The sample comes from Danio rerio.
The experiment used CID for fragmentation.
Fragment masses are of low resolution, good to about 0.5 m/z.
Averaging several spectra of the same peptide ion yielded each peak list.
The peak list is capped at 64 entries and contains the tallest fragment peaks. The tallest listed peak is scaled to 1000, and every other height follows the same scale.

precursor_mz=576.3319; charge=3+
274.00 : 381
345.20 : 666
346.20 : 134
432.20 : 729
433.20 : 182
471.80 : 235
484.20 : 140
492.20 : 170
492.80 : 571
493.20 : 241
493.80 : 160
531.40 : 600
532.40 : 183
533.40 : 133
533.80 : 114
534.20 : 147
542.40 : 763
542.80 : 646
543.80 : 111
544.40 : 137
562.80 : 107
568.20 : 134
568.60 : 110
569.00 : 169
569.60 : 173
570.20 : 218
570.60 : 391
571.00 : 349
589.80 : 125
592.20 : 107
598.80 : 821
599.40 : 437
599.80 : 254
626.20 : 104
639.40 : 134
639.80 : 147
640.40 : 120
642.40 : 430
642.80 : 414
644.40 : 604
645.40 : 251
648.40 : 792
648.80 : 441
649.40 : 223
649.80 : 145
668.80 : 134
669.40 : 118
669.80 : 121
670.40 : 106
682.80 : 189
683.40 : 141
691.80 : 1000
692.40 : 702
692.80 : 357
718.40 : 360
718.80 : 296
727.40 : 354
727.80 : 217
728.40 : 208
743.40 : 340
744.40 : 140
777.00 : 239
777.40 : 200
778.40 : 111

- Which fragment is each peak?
  - y2, 274.00
- y3 or b3, 345.20
- y4, 432.20
- y4 M+1, 433.20
- b9 2+, 492.80
- y5, 531.40
- y5 M+1, 532.40
- b10 2+, 542.40
- prec-H2O 3+, 570.60
- b11 2+, 598.80
- b6, 642.40
- y6, 644.40
- y6 M+1, 645.40
- b12 2+, 648.40
- y13 2+ or b13 2+, 691.80
- b14 2+, 727.40
- y7, 743.40
- y7 M+1, 744.40
- b15 2+, 777.00

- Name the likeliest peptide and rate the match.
  STRPSLNEVVIVSAVR - confident

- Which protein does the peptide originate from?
  Acetyl-CoA acetyltransferase, mitochondrial (acat1, Q6AZA0), residues 27 to 42.